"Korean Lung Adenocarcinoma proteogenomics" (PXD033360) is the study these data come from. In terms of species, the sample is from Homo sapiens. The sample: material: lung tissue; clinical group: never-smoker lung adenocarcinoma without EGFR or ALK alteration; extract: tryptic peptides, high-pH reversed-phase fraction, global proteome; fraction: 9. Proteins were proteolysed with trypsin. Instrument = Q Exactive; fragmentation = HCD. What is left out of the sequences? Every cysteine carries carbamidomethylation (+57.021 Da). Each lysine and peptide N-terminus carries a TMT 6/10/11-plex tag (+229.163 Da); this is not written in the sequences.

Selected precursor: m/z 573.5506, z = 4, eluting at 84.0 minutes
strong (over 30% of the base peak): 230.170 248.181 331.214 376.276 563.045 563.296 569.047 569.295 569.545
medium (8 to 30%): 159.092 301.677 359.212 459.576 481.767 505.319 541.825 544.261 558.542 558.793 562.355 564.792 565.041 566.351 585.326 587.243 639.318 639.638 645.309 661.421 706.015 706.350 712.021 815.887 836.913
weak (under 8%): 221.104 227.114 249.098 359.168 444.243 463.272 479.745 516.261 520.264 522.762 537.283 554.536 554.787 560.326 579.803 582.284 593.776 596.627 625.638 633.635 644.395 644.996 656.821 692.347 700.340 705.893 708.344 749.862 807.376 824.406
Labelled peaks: W immonium 159.092; cleaved tag 230.170; b3++ 301.677; y3++ 331.214; b1 359.212; y1 376.276; y8+++ 459.576; y5++ 481.767; y2 505.319; b7++ 522.762; y6-H2O++ 537.283; b11+++ 544.261; parent-H2O++++ 569.047; parent-NH3++++ 569.295; parent-NH3++++ M+1 569.545; y3-NH3 644.395; y13+++ 644.996; b9-NH3++ 656.821; y3 661.421; b10-NH3++ 749.862; b11-NH3++ 807.376; b11++ 815.887; y11-NH3++ 836.913
Candidate peptides:
- ESRPSEEREWDREK (99%)
Mods: only the fixed ones; Calculated monoisotopic mass: 2290.1708 Da; Share of listed intensity explained: 51%; Backbone bonds with an ion: 8 of 13; From protein: Eukaryotic translation initiation factor 3 subunit A (EIF3A, Q14152); Precursor neutral mass: 2290.173 Da; Order taken from the database: S2-R3, P4-E6, R8-E9, W10-D11